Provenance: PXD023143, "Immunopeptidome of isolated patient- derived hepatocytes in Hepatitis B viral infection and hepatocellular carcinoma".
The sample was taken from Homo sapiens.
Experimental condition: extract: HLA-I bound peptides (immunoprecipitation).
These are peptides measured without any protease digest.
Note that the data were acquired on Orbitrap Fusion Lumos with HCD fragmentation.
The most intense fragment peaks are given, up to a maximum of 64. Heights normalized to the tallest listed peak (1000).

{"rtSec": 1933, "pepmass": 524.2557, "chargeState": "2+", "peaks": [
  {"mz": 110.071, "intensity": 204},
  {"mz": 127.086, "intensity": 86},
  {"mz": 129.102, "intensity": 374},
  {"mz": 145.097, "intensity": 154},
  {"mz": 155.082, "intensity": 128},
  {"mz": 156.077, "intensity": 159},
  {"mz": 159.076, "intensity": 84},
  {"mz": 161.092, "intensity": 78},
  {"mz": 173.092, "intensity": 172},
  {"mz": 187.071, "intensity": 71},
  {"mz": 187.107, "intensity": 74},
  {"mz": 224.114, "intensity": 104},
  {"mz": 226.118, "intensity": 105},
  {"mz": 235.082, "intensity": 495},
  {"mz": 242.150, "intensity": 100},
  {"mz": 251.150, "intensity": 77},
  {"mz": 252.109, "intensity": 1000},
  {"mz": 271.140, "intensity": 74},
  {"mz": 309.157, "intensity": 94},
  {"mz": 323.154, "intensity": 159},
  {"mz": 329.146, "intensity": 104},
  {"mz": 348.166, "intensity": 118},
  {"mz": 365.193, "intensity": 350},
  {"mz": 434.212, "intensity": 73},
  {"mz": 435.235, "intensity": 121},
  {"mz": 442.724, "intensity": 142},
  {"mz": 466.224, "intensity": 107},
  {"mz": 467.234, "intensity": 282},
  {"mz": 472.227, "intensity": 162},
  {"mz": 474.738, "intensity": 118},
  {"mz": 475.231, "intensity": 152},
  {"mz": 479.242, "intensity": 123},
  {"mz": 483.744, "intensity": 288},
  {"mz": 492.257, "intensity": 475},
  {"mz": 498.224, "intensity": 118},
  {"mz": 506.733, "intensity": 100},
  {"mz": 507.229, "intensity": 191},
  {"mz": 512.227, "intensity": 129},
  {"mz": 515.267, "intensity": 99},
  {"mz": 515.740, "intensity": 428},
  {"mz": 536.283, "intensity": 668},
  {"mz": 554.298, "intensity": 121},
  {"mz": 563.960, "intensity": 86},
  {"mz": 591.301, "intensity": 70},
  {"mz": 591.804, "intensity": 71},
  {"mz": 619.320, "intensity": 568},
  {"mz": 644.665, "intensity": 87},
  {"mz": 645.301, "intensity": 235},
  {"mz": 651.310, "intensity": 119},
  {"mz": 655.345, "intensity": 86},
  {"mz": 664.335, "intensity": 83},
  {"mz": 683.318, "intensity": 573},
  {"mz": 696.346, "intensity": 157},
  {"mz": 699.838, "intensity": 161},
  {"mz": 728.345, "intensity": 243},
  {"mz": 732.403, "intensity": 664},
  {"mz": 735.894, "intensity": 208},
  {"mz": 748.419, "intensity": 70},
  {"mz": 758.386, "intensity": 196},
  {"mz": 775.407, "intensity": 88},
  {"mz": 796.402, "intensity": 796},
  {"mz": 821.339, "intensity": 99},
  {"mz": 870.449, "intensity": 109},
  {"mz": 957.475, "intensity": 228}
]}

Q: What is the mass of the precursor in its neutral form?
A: 1046.497 Da; that is (m/z − 1.00728) times 2.

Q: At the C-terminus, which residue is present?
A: That is tyrosine (Y).

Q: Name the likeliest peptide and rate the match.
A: NHLM(ox)PTRY [98%]

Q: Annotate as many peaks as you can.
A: 110.071 imm H; 224.114 a2; 235.082 b2-NH3; 252.109 b2; 348.166 b3-NH3; 365.193 b3; 435.235 y7-CH4SO²⁺; 467.234 y7²⁺; 492.257 prec-CH4SO²⁺; 512.227 b4; 515.740 prec-NH3²⁺; 536.283 y4; 619.320 y5-CH4SO; 683.318 y5; 732.403 y6-CH4SO; 796.402 y6

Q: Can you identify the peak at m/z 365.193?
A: The signal at m/z 365.193 is annotated b3: the first 3 residues (NHL), charge 1+.

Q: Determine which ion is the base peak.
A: What appears at m/z 252.109 is b2, namely the first 2 residues (NH), charge 1+.

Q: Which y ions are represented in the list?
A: y4, y5, y6 and y7.

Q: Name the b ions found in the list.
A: b2, b3 and b4.